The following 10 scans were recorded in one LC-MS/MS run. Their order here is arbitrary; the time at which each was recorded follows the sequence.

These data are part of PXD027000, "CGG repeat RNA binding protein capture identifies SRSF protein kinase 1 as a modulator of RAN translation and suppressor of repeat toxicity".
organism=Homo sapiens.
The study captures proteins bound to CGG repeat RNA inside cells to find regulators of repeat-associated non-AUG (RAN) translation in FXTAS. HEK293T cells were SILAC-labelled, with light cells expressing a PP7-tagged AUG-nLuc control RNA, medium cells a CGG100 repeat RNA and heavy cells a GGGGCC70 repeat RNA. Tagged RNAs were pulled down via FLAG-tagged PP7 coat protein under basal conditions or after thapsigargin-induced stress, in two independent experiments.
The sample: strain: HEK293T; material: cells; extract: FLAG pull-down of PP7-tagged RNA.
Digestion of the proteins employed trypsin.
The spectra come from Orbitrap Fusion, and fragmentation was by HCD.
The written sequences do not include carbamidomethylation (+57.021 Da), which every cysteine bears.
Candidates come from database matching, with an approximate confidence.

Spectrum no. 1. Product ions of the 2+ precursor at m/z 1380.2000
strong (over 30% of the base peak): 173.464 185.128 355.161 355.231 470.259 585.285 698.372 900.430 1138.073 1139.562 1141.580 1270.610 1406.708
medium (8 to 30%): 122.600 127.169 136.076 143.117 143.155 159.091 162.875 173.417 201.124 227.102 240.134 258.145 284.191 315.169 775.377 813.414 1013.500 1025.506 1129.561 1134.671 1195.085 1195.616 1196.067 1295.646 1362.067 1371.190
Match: GISLNPEQWSQLK[Label:13C(6)15N(2)]EQISDIDDAVR[Label:13C(6)15N(4)]
Certainty: secure, 99%
Competing matches: none in contention
Explained peaks:
- a2, 143.12
- Imm-W, 159.09
- y1, 185.13
- int. IS, 201.12
- int. PE, 227.10
- b3-H2O, 240.13
- b3, 258.15
- y2, 284.19
- int. PEQ, 355.16
- y3, 355.23
- y4, 470.26
- y5, 585.29
- y6, 698.37
- y8, 900.43
- y9, 1013.50
- b9, 1025.51
- y19-NH3 2+, 1129.56
- y19 2+, 1138.07
- y10, 1141.58
- y20 2+, 1195.09
- y11, 1270.61
- p-H2O 2+, 1371.19
- y12, 1406.71
RT (min): 135.5

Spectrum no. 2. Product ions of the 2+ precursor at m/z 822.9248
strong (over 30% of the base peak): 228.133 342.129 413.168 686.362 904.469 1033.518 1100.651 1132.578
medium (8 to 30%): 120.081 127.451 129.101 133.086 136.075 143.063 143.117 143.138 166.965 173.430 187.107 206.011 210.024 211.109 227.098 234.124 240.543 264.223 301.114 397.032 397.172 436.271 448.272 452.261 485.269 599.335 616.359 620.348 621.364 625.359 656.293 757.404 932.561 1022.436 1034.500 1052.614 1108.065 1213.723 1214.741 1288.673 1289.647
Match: LNEGVVEFASYGDLK[Label:2H(4)]
Certainty: secure, 99%
Competing matches: none in contention
Explained peaks:
- Imm-F, 120.08
- Imm-Y, 136.08
- b2-NH3, 211.11
- b2, 228.13
- y2, 264.22
- int. NEG, 301.11
- b4-NH3, 397.17
- y4, 436.27
- y5, 599.34
- y6, 686.36
- y7, 757.40
- y8, 904.47
- y9, 1033.52
- y10, 1132.58
- y12, 1288.67
RT (min): 120.9

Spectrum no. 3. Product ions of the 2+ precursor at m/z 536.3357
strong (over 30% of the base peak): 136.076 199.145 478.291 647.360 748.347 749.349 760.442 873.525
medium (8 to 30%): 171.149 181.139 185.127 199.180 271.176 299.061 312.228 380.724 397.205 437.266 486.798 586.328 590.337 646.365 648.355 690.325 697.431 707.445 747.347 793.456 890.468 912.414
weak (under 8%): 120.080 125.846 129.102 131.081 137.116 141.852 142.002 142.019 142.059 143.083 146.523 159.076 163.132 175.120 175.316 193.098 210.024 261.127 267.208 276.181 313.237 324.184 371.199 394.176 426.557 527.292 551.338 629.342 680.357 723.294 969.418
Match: VVLIGGK[Label:13C(6)15N(2)]PDR[Label:13C(6)15N(4)]
Certainty: secure, 99%
Competing matches: none in contention
Explained peaks:
- a2, 171.15
- y1, 185.13
- b2, 199.15
- b3, 312.23
- y6 2+, 324.18
- y7 2+, 380.72
- y3, 397.21
- y8 2+, 437.27
- y9-NH3 2+, 478.29
- y9 2+, 486.80
- y5, 590.34
- y6-H2O, 629.34
- y6, 647.36
- y7, 760.44
- y8, 873.53
RT (min): 51.9

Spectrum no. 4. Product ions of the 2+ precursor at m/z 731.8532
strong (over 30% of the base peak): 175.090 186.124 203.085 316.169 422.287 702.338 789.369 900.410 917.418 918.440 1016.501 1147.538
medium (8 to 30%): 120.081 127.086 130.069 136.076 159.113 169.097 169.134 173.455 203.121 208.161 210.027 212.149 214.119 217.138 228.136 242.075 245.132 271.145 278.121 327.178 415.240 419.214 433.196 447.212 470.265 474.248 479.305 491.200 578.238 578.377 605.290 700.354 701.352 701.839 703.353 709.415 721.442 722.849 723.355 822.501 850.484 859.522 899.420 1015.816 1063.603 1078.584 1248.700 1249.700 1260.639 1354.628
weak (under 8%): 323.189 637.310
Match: MAIMVQSPMFDGK[Label:13C(6)15N(2)]
Certainty: secure, 99%
Competing matches: none in contention
Explained peaks:
- Imm-F, 120.08
- a2, 175.09
- b2, 203.09
- y2, 212.15
- int. IM-CO, 217.14
- int. VQ, 228.14
- int. IM, 245.13
- b3, 316.17
- y3, 327.18
- int. AIMV, 415.24
- a4, 419.21
- b4, 447.21
- y4, 474.25
- int. PMFD, 491.20
- y5, 605.29
- y6, 702.34
- p-H2O 2+, 722.85
- p-H2O 2+ M+1, 723.36
- y7, 789.37
- y8-H2O, 899.42
- y8-NH3, 900.41
- y8, 917.42
- y9, 1016.50
- y10, 1147.54
- y11, 1260.64
RT (min): 118.2

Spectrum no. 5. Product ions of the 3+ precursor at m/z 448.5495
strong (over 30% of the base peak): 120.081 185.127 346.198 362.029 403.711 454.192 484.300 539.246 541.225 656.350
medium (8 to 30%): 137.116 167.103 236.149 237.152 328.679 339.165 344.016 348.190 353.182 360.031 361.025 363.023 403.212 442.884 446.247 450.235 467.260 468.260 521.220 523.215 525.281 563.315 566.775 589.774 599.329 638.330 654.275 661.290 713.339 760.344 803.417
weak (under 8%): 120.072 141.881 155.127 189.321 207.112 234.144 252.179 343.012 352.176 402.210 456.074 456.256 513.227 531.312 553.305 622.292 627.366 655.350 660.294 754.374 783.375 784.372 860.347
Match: R[Label:13C(6)15N(4)]GDDSFGDK[Label:13C(6)15N(2)]YR[Label:13C(6)15N(4)]
Certainty: secure, 99%
Competing matches: none in contention
Explained peaks:
- Imm-F, 120.08
- y1, 185.13
- b2-NH3, 207.11
- y5 2+, 328.68
- b3, 339.17
- y2, 348.19
- y6 2+, 402.21
- b4, 454.19
- y3, 484.30
- a5, 513.23
- b5-H2O, 523.22
- b5, 541.23
- y4, 599.33
- y5-H2O, 638.33
- y5, 656.35
- y6, 803.42
- b8, 860.35
RT (min): 38.4

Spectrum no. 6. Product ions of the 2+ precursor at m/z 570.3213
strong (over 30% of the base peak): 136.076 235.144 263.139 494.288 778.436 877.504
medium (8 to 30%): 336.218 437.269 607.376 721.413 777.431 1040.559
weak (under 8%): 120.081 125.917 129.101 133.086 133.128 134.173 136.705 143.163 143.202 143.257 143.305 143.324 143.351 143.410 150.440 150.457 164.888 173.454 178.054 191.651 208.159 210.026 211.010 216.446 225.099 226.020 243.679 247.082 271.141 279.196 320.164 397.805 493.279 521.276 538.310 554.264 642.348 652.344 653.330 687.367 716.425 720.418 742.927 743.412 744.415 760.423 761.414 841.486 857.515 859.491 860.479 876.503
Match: VYVGNLGTGAGK[Label:2H(4)]
Certainty: secure, 99%
Competing matches: none in contention
Explained peaks:
- y1-H2O, 133.13
- Imm-Y, 136.08
- y2, 208.16
- a2, 235.14
- b2, 263.14
- int. VGN, 271.14
- y3, 279.20
- y4, 336.22
- y5, 437.27
- y6, 494.29
- y7, 607.38
- y8, 721.41
- y9-H2O, 760.42
- y9-NH3, 761.41
- y9, 778.44
- y10-H2O, 859.49
- y10-NH3, 860.48
- y10, 877.50
- y11, 1040.56
RT (min): 63.0

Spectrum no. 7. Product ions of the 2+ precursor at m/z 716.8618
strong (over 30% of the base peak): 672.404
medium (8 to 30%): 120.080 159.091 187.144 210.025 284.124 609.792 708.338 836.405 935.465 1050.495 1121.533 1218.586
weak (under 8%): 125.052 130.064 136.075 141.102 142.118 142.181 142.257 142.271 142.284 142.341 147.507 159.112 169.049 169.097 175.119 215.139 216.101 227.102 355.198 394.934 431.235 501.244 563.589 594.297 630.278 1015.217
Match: TLPADVQNYYSR[Label:13C(6)]
Certainty: secure, 99%
Competing matches: none in contention
Explained peaks:
- Imm-Y, 136.08
- int. PA-CO, 141.10
- int. PA, 169.10
- a2, 187.14
- b2, 215.14
- int. PAD, 284.12
- y3, 431.24
- y4, 594.30
- y10 2+, 609.79
- y5, 708.34
- y6, 836.41
- y7, 935.47
- y8, 1050.50
- y9, 1121.53
- y10, 1218.59
RT (min): 89.4

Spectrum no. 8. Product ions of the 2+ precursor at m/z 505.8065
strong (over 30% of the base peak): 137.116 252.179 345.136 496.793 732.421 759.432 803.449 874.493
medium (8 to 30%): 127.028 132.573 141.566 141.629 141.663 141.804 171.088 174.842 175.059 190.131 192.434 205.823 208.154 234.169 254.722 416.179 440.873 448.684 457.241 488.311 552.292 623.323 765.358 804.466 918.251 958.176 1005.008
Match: K[Label:13C(6)15N(2)]AASGEAK[Label:13C(6)15N(2)]PK[Label:13C(6)15N(2)]
Certainty: secure, 99%
Competing matches: none in contention
Explained peaks:
- y1-H2O, 137.12
- b2, 208.15
- y2-H2O, 234.17
- y2, 252.18
- p-H2O 2+, 496.79
- b6, 552.29
- b7, 623.32
- y7, 732.42
- b8, 759.43
- y8, 803.45
- y9, 874.49
RT (min): 19.3

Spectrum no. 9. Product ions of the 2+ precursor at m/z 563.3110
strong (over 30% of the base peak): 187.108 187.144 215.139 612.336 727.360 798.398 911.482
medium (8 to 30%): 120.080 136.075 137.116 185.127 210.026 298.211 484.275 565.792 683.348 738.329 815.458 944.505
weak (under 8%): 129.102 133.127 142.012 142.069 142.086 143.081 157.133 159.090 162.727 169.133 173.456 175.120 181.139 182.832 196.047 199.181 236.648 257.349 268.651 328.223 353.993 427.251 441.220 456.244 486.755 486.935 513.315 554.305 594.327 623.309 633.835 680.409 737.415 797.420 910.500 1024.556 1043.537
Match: TLLADQGEIR[Label:13C(6)15N(4)]
Certainty: secure, 99%
Competing matches: none in contention
Explained peaks:
- y1, 185.13
- a2, 187.14
- b2, 215.14
- y2, 298.21
- b3, 328.22
- y3, 427.25
- y8 2+, 456.24
- y4, 484.28
- p-H2O 2+, 554.31
- y5-H2O, 594.33
- y5, 612.34
- y6, 727.36
- y7, 798.40
- y8, 911.48
- y9, 1024.56
RT (min): 73.8

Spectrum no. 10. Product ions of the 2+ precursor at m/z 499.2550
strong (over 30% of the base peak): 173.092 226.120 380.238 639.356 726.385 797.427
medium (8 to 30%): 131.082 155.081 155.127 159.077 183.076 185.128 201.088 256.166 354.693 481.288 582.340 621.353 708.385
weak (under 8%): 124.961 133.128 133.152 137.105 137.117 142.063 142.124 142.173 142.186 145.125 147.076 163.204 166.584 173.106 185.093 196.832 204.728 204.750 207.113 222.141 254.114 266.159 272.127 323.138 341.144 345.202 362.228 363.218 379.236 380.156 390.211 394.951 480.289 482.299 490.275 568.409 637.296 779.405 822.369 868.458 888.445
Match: EAASGTTPQK[Label:13C(6)15N(2)]
Certainty: secure, 99%
Competing matches: none in contention
Explained peaks:
- int. AS-CO, 131.08
- y1-H2O, 137.12
- y1, 155.13
- int. AS, 159.08
- a2, 173.09
- b2-H2O, 183.08
- b2, 201.09
- int. PQ, 226.12
- b3-H2O, 254.11
- y2-NH3, 266.16
- b3, 272.13
- b4-H2O, 341.14
- y7-H2O 2+, 354.69
- y3-H2O, 362.23
- y3-NH3, 363.22
- y3, 380.24
- y8-H2O 2+, 390.21
- y4, 481.29
- y5, 582.34
- y6-H2O, 621.35
- y6, 639.36
- y7-H2O, 708.39
- y7, 726.39
- y8-H2O, 779.41
- y8, 797.43
- y9, 868.46
RT (min): 24.5